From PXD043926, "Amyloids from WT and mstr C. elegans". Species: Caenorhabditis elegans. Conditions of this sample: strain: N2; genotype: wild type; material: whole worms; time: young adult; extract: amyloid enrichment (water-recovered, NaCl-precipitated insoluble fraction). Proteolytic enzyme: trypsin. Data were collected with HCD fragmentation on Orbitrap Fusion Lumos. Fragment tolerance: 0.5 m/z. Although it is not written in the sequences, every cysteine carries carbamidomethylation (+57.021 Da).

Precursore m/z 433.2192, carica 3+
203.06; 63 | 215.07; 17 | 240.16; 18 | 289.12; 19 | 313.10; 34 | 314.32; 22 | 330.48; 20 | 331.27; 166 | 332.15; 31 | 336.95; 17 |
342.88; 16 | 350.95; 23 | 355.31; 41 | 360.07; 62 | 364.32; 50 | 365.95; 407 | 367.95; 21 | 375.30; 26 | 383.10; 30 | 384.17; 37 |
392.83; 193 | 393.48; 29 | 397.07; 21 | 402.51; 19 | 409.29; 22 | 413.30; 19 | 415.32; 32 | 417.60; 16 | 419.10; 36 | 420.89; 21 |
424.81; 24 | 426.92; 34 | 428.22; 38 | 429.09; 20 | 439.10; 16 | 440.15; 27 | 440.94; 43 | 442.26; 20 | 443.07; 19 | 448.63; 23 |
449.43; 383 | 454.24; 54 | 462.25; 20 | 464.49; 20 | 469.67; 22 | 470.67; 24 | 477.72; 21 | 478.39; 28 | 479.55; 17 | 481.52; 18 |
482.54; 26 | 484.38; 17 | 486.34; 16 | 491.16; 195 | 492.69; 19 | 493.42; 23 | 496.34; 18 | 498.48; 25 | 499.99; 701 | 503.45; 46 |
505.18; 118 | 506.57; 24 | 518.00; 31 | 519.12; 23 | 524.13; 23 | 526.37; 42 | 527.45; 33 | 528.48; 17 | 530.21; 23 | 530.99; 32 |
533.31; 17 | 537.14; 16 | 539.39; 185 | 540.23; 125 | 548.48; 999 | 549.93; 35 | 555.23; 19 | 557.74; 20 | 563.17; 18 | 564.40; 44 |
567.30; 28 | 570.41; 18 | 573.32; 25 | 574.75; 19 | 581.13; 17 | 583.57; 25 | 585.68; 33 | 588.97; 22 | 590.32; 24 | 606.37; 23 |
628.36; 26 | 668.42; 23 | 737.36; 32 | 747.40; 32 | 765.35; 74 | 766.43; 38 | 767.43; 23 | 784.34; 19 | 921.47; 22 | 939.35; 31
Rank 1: AMPTIGHGSDRR, secure, 99%
Mods: none
Molecular formula: C52H88N20O17S
Monoisotopic mass: 1296.6357 Da
Precursor mass error: +0.1 ppm
Matched intensity: 58%
Bond coverage: 7 of 11
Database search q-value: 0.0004
Taxon: Caenorhabditis elegans
Stretches of unproven order: A1-M2, G6-H7, S9-D10
Peak assignments: 203.06 = b2, 331.27 = y2, 365.95 = y10^3+, 392.83 = y7^2+, 449.43 = y8^2+, 491.16 = y9-H2O^2+ or y9-NH3^2+, 499.99 = y9^2+, 539.39 = y10-H2O^2+, 548.48 = y10^2+, 590.32 = y5, 765.35 = b8, 766.43 = b8 isotope